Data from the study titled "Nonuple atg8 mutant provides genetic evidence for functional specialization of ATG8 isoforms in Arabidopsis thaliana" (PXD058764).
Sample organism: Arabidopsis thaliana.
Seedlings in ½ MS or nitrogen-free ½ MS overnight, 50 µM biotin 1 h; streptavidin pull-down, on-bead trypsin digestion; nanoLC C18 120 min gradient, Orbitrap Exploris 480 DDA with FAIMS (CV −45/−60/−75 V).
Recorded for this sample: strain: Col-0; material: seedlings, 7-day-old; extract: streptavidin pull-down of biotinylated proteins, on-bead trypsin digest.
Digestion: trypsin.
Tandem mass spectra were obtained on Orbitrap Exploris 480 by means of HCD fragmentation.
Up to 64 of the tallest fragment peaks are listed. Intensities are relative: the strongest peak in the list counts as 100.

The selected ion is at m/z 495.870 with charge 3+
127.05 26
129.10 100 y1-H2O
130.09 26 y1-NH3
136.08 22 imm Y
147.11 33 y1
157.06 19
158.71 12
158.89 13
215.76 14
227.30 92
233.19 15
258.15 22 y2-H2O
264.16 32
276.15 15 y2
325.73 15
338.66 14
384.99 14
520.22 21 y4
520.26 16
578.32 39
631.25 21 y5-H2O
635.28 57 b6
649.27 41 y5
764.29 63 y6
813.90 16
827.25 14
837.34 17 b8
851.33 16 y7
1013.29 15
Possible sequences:
- KYGGNDSDEDEEK	near certain, 99%
Molecular formula: C59H88N16O29 | Monoisotopic mass: 1484.5903 Da | Explained intensity: 55% | Cleavages seen: 6 of 12 | Precursor neutral mass: 1484.588 Da | Stretches of unproven order: K1-D6, D10-E11